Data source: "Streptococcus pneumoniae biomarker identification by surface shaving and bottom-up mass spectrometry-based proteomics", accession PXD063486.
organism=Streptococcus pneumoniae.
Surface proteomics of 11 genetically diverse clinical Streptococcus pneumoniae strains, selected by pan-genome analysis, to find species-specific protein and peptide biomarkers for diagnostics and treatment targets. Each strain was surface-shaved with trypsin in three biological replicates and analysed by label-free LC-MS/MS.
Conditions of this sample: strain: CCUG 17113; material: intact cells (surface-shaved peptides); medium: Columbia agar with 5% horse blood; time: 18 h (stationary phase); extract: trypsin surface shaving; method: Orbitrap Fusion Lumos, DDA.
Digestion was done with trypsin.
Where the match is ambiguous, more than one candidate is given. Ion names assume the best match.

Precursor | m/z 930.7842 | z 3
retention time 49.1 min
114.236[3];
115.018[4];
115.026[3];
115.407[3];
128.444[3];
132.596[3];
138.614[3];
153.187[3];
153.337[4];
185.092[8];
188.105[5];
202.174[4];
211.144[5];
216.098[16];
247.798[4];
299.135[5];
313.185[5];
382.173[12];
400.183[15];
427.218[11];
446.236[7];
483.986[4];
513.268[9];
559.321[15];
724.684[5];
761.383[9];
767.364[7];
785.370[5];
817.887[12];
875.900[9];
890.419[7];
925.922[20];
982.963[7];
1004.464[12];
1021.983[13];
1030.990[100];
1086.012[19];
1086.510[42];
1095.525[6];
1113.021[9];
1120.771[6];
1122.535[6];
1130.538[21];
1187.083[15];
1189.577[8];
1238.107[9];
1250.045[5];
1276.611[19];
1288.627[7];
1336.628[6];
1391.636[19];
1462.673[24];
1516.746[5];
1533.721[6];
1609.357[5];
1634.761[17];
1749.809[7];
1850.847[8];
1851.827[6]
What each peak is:
185.09  int SP
188.11  a2
211.14  int PL
216.10  b2
299.14  b3-H2O
313.19  int LAQ
400.18  b4-H2O
427.22  int PLTD
446.24  y4
513.27  b5-H2O
559.32  y5
761.38  y7
767.36  y15++
817.89  y16++
890.42  y8
925.92  y18++
1004.46  y9
1021.98  y20-H2O++
1030.99  y20++
1086.01  y21-H2O++
1086.51  y21-NH3++
1130.54  y22++
1187.08  y23++
1189.58  y11
1276.61  y12
1391.64  y13
1462.67  y14
1533.72  y15
1634.76  y16
1749.81  y17
1850.85  y18
Possible peptides:
1) NTTTLAQPLTDTAADSGKNESDISSPR (99%)
Modifications: none | Theoretical neutral mass: 2789.3315 Da | Error: -0.3 ppm | Backbone bonds with an ion: 17 of 26 | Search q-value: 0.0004 | Source protein: pullulanase (pulA, Q8DRA6) | Protein positions: 58-84 | Taxon: Streptococcus pneumoniae | Neutral mass: 2789.331 Da